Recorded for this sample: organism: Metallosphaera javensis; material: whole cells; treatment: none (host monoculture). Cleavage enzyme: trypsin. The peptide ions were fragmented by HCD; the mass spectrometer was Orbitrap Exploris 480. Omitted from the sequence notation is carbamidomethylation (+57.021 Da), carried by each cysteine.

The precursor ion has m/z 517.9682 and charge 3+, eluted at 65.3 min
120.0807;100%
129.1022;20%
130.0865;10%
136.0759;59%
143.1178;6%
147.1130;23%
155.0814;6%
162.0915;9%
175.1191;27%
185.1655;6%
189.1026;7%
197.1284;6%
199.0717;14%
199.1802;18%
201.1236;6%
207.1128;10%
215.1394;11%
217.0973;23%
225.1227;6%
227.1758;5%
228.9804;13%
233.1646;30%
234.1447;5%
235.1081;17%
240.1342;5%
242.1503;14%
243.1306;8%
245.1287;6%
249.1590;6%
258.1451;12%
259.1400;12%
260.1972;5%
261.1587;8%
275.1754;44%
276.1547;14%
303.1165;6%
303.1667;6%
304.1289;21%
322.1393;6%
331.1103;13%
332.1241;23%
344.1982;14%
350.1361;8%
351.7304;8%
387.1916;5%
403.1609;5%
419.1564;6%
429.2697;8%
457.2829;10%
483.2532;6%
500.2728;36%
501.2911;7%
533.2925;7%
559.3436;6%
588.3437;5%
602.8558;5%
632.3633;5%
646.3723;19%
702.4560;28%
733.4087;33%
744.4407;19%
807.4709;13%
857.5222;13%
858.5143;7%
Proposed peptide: FLSSFILGLVKGDR - strong, 90%
PTMs: none | Calculated monoisotopic mass: 1550.8821 Da | Intensity explained: 28% | Bonds covered: 6 of 13 | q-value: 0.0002 | Measured neutral mass: 1550.883 Da
Marked peaks:
- y1, 175.1191
- y7, 744.4407
- y8, 857.5222
- y8²⁺, 429.2697
- y10²⁺, 559.3436
- y11²⁺, 602.8558
- y12²⁺, 646.3723
- b2, 261.1587
- a2, 233.1646
- int(SSF-H2O), 304.1289
- int(SSF), 322.1393
- immonium F, 120.0807